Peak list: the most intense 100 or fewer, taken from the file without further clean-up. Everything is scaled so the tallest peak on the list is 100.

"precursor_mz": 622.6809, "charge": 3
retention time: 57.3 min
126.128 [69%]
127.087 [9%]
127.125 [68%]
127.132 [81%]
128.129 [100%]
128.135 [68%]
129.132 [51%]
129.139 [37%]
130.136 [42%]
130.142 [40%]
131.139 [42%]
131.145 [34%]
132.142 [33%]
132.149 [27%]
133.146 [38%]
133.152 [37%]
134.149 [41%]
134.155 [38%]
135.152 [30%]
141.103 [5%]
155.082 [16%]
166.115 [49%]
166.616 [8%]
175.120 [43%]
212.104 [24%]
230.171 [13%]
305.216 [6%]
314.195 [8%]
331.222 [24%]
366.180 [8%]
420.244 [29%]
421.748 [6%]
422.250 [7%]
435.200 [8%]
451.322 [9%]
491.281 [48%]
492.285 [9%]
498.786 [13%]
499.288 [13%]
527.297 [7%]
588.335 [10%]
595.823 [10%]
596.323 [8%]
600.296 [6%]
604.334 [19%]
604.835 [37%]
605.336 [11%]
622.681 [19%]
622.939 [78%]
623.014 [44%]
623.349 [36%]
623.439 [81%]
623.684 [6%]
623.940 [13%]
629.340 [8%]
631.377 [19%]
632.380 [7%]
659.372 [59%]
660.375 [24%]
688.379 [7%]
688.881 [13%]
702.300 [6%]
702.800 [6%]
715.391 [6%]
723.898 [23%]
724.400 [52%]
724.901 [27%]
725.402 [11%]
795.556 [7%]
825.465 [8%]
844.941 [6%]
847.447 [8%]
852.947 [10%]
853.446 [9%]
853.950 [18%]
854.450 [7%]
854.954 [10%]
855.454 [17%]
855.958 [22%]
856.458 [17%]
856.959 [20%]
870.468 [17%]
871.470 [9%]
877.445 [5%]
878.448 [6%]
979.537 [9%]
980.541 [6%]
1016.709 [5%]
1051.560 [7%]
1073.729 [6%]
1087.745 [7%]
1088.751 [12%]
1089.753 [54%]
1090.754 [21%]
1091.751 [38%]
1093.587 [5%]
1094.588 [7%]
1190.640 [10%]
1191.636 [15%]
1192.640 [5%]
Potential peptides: {"[+304.2071]-DAPAPGGPGPVLSDRR": 0.99}
Modified residues: a TMTpro tag on the N-terminus
Calculated mass: 1865.0080 Da
Matched intensity: 65%
Backbone bonds with an ion: 9 of 15
Protein match: DENN domain-containing protein 4B (Dennd4b, Q3U1Y4)
Protein positions: 1222-1237
Species: Mus musculus
Measured neutral mass: 1865.021 Da
Ions assigned:
175.120 y1
331.222 y2
166.115 y2^2
421.748 y7^2
498.786 y9^2
527.297 y10^2
604.334 y12^2
688.379 y14^2
723.898 y15^2
420.244 b1
491.281 b2
588.335 b3
659.372 b4
870.468 b7
314.195 y2-17
629.340 y5-17
825.465 y7-17
979.537 y9-17
1093.587 y11-17
1190.640 y12-17
595.823 y12-17^2
715.391 y15-17^2
631.377 a4
622.681 prec^3
127.087 internal-PG-28
155.082 internal-PG
212.104 internal-PGG
366.180 internal-PGGPG
305.216 tag ion
126.128 reporter
127.125 reporter
127.132 reporter
128.129 reporter
128.135 reporter
129.132 reporter
129.139 reporter
130.136 reporter
130.142 reporter
131.139 reporter
131.145 reporter
132.142 reporter
132.149 reporter
133.146 reporter
133.152 reporter
134.149 reporter
134.155 reporter
135.152 reporter
166.616 y2^2 isotope
492.285 b2 isotope
499.288 y9^2 isotope
596.323 y12-17^2 isotope
632.380 a4 isotope
660.375 b4 isotope
871.470 b7 isotope
980.541 y9-17 isotope
1094.588 y11-17 isotope

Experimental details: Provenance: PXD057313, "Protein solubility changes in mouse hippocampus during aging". The sample derives from Mus musculus. The sample: run type: fraction series; material: hippocampus; fraction: 27. The protease used was trypsin. Instrument and fragmentation method: Orbitrap Exploris 480, HCD.